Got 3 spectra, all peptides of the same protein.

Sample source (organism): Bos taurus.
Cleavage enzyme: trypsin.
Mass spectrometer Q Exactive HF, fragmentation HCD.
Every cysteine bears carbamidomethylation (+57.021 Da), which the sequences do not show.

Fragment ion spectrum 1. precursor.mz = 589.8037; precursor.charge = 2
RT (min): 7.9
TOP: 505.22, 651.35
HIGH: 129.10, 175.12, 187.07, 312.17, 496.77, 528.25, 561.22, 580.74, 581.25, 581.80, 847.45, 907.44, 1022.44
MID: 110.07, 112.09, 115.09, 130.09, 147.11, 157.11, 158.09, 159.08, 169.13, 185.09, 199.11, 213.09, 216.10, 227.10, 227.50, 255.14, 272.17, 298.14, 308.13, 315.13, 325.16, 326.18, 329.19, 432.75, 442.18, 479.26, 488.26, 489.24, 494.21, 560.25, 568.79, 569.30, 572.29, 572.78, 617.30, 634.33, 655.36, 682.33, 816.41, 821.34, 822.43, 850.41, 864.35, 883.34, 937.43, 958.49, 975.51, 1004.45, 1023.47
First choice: GEQGRPGPAGPR - confident, 99%
Fragment matches:
- R-17 immonium, 112.09
- y1-18, 157.11
- y1-17, 158.09
- a2, 159.08
- y1, 175.12
- b2, 187.07
- y2-17, 255.14
- y2, 272.17
- y3-17, 312.17
- b3, 315.13
- y7^2+, 326.18
- y3, 329.19
- y9^2+, 432.75
- y10-17^2+, 488.26
- y10^2+, 496.77
- b5, 528.25
- y7-17, 634.33
- y7, 651.35
- b7, 682.33
- a9, 822.43
- y9-17, 847.45
- b9, 850.41
- b10, 907.44
- y10-17, 975.51

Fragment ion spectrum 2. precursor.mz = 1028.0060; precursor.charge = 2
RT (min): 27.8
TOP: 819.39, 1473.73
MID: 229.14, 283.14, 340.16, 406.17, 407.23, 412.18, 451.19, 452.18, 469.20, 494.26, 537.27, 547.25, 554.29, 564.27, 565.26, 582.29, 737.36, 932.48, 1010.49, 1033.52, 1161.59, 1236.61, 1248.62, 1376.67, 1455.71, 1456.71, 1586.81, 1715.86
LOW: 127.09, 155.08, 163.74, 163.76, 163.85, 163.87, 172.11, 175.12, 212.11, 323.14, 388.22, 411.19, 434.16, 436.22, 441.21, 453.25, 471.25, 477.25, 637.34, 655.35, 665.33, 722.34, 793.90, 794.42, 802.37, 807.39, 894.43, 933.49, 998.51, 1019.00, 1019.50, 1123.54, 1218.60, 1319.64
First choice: GPGQELPGASQTLPGTSSSQR - confident, 99%
Fragment matches:
- a2, 127.09
- b2, 155.08
- y1, 175.12
- int. PGQ, 283.14
- b4-17, 323.14
- b4, 340.16
- int. PGQE, 412.18
- a5, 441.21
- b5-18, 451.19
- b5-17, 452.18
- b5, 469.20
- y4, 477.25
- y5-17, 547.25
- a6, 554.29
- y5, 564.27
- b6-17, 565.26
- b6, 582.29
- y6, 665.33
- y7, 722.34
- y15^2+, 737.36
- y16^2+, 793.90
- y8-17, 802.37
- b9, 807.39
- y8, 819.39
- b10, 894.43
- y9, 932.48
- precursor-18^2+, 1019.00
- precursor-17^2+, 1019.50
- y10, 1033.52
- b12, 1123.54
- y11, 1161.59
- b13-18, 1218.60
- b13, 1236.61
- y12, 1248.62
- y13, 1319.64
- y14, 1376.67
- y15-18, 1455.71
- y15-17, 1456.71
- y15, 1473.73
- y16, 1586.81
- y17, 1715.86

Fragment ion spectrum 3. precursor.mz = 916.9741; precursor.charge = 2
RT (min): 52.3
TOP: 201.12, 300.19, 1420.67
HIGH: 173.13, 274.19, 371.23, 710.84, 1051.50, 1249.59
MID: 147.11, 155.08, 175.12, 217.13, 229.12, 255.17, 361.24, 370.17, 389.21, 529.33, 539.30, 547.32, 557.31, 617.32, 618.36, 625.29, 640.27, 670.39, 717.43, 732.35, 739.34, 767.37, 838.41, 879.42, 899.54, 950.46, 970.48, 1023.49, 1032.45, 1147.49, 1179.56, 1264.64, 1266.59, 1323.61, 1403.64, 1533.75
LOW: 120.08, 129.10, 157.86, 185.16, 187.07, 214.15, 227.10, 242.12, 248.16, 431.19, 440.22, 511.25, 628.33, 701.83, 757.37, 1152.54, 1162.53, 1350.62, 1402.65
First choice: SLVLPGSQTAFDLDDVR - confident, 99%
Fragment matches:
- F immonium, 120.08
- int. PG, 155.08
- a2, 173.13
- y1, 175.12
- b2, 201.12
- y2, 274.19
- b3, 300.19
- int. PGSQ, 370.17
- y3, 389.21
- y5, 617.32
- y11-17^2+, 625.29
- y13-18^2+, 701.83
- y13^2+, 710.84
- y6, 732.35
- y14^2+, 767.37
- y7, 879.42
- y8, 950.46
- y9, 1051.50
- y10-17, 1162.53
- y10, 1179.56
- y11, 1266.59
- y12, 1323.61
- y13-18, 1402.65
- y13-17, 1403.64
- y13, 1420.67
- y14, 1533.75
Probably co-isolated: IDATQVEVNPFGETPEGQVVCFDAK/3 at m/z 917.44, with y1 147.11, b2 229.12, b6 628.33, y6 739.34, b7 757.37, y7 838.41, b9 970.48, y9 1023.49, y11 1249.59

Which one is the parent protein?
Collagen alpha-1(VII) chain (COL7A1, A0AAA9TK71).